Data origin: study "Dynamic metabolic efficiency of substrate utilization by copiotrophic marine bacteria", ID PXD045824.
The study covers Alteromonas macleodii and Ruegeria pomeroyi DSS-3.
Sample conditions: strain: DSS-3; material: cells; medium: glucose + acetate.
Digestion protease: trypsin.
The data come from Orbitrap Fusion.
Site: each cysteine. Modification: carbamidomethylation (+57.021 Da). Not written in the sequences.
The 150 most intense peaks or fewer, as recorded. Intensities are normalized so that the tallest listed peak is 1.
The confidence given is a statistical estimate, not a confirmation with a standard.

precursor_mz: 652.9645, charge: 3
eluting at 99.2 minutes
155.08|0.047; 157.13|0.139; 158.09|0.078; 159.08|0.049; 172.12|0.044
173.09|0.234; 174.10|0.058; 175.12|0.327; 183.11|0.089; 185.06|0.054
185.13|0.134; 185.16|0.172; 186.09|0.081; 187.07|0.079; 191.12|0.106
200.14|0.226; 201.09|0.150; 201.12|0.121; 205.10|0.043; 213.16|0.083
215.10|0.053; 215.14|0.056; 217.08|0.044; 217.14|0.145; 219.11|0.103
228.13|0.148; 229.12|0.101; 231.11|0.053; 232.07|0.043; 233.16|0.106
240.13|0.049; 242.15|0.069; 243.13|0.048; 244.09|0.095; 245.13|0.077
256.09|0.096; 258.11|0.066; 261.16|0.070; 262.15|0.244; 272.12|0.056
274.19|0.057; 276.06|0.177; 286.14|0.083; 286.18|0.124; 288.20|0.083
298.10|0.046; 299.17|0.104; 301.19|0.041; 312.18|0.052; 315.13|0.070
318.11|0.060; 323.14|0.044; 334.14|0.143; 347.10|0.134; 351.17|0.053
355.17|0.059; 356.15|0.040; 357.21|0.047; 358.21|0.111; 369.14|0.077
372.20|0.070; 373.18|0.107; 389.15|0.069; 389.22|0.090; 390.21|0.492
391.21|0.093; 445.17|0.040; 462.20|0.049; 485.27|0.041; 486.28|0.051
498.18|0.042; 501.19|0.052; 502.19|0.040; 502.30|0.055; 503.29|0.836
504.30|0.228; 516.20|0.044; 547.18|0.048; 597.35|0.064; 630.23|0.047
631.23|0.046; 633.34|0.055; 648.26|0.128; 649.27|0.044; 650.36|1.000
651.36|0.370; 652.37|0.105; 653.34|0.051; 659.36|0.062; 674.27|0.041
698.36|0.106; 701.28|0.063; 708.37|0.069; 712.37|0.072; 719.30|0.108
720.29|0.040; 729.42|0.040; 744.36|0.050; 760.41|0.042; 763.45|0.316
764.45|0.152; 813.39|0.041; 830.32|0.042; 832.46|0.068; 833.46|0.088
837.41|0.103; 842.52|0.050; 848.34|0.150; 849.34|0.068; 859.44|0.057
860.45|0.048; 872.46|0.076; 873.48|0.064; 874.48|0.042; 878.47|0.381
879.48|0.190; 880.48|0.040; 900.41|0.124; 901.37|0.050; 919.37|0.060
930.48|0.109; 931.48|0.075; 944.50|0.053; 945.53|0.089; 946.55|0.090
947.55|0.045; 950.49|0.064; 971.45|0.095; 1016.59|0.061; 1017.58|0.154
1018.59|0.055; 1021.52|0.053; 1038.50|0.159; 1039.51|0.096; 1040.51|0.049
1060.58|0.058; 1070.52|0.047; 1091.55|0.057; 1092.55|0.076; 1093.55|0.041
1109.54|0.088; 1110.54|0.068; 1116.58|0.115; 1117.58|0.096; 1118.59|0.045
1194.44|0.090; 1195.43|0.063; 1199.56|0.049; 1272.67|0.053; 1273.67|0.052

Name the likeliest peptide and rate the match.
#1 FADQGEAEACDLFLQSR (high)

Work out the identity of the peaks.
158.09: y1-NH3, 159.08: internal AD-CO, 173.09: internal EA-CO, 174.10: internal EA-CO isotope, 175.12: y1, 186.09: internal QG, 187.07: internal AD, 191.12: a2, 201.09: internal EA, 201.12: internal DL-CO, 219.11: b2, 229.12: internal DL, 232.07: internal AC, 233.16: internal LF-CO, 242.15: internal LQ, 244.09: internal DQ, 245.13: y2-NH3, 258.11: internal GEA, 261.16: internal LF, 262.15: y2, 272.12: internal AEA, 276.06: internal CD, 315.13: internal ADQ, 334.14: b3, 347.10: internal ACD, 372.20: y3-H2O, 373.18: y3-NH3, 389.15: internal CDL, 389.22: internal FLQ, 390.21: y3, 391.21: y3 isotope, 445.17: b4-NH3, 462.20: b4, 502.30: internal LFLQ, 503.29: y4, 504.30: y4 isotope, 633.34: y5-NH3, 648.26: b6, 649.27: b6 isotope, 650.36: y5, 651.36: y5 isotope, 652.37: y5 2nd isotope, 719.30: b7, 763.45: y6, 764.45: y6 isotope, 848.34: b8, 849.34: b8 isotope, 878.47: y7, 879.48: y7 isotope, 880.48: y7 2nd isotope, 901.37: b9-H2O, 919.37: b9, 1038.50: y8, 1039.51: y8 isotope, 1040.51: y8 2nd isotope, 1109.54: y9, 1110.54: y9 isotope, 1194.44: b11

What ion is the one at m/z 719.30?
The peak at m/z 719.30 is the ion b7, which here means the first 7 residues (FADQGEA), charge 1+.